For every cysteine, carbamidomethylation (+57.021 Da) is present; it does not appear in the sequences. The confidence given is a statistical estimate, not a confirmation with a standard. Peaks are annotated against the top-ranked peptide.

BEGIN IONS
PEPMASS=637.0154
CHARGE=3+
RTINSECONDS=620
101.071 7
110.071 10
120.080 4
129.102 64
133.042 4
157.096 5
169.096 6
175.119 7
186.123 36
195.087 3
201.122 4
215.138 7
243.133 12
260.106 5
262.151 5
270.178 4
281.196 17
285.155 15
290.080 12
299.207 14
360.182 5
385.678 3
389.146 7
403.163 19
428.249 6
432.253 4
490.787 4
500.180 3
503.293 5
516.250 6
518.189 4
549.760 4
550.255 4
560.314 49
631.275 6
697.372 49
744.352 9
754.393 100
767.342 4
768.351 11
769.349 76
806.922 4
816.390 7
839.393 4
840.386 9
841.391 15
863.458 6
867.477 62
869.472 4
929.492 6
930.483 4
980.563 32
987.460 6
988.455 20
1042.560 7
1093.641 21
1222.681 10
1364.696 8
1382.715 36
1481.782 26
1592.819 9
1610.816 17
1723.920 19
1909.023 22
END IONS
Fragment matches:
110.07: imm H
133.04: imm C(cam)
169.10: b2-NH3+
175.12: y1+
186.12: b2+
195.09: int(GH)
215.14: int(LE-CO)
243.13: int(LE)
260.11: int(VC)
262.15: y2+
281.20: b3-H2O+
290.08: int(CE)
299.21: b3+
389.15: int(EVC)
403.16: int(CEL)
428.25: b4+
432.25: y4+
490.79: y10++
503.29: y5+
516.25: int(CELL)
518.19: int(EVCE)
560.31: y6+
697.37: y7+
754.39: y8+
816.39: b7+
867.48: y9+
980.56: y10+
1042.56: b9+
1093.64: y11+
1222.68: y12+
1364.70: y13-H2O+
1382.72: y13+
1481.78: y14+
1592.82: y15-H2O+
1610.82: y15+
1723.92: y16+
1909.02: p+
Sequence: GKLEVCELLLGHGAAVSR
Certainty: 0.99
Mods: only the fixed ones | Chemical formula: C82H141N25O25S | Calculated monoisotopic mass: 1908.0251 Da | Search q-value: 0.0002 | Neutral mass: 1908.024 Da | Order not shown by the fragments: G1-K2, A15-V16

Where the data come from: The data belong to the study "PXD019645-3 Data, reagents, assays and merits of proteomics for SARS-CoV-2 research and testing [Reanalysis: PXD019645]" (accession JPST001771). Experimental condition: material: cells. Proteolytic enzyme: trypsin. Instrument for these spectra: Orbitrap Fusion Lumos.